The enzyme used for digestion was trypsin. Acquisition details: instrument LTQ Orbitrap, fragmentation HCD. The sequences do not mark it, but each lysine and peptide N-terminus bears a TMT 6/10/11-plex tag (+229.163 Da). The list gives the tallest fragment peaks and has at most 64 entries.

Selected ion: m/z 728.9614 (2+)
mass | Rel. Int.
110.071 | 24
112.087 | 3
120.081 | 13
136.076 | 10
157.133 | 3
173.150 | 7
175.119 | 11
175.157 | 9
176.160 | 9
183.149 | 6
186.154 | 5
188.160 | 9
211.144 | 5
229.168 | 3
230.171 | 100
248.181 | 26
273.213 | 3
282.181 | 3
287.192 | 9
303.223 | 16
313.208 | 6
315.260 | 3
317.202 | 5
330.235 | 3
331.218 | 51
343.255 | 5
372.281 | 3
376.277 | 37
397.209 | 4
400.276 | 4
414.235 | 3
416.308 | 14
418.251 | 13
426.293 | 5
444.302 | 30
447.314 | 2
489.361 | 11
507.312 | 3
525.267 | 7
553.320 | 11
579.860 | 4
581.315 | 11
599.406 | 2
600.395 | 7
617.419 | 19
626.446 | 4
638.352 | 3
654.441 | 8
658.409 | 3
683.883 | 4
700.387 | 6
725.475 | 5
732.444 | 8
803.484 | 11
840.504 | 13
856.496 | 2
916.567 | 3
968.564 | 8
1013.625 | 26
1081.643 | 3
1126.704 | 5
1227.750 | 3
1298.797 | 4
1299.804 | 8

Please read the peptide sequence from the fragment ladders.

From precursor m/z 728.9614 and charge 2+, the neutral mass comes to 1455.908 Da.

y ladder, read from the C-terminal end, beginning with water plus a proton (19.018):
y1 376.277: +357.259 = K(+229.16)
y2 489.361: +113.084 = L/I
y3 617.419: +128.058 = Q
y4 732.444: +115.025 = D
y5 803.484: +71.040 = A
y6 916.567: +113.083 = L/I
y7 1013.625: +97.058 = P
y8 1126.704: +113.079 = L/I
From the final y ion to the full peptide (MH+): 330.21 = T with the terminal +229.16

Take a proton (1.007) as the start and read the b series from the N-terminus:
b1 331.218: +330.211 = T with the terminal +229.16
b2 444.302: +113.084 = L/I
b4 654.441: +210.139 = a gap (could be L/I + P, in either order)
b5 725.475: +71.034 = A
b6 840.504: +115.029 = D
b7 968.564: +128.060 = Q
b8 1081.643: +113.079 = L/I
Interval from the last b ion to the full peptide (MH+ less H2O): 357.26 = K(+229.16)

We match the spectrum to TLPLADQIK, calculated mass 1455.907 Da. Note that the steps do not separate L from I.

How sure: confident
Peak labels: 183.149 = int(LP-CO) | 211.144 = int(LP) | 230.171 = cleaved tag | 282.181 = int(PLA) | 303.223 = a1 | 331.218 = b1 | 376.277 = y1 | 397.209 = int(PLAD) | 416.308 = a2 | 426.293 = b2-H2O | 444.302 = b2 | 489.361 = y2 | 507.312 = y7++ | 525.267 = int(PLADQ) | 599.406 = y3-H2O | 600.395 = y3-NH3 | 617.419 = y3 | 626.446 = a4 | 638.352 = int(PLADQI) | 654.441 = b4 | 725.475 = b5 | 732.444 = y4 | 803.484 = y5 | 840.504 = b6 | 916.567 = y6 | 968.564 = b7 | 1013.625 = y7 | 1081.643 = b8 | 1126.704 = y8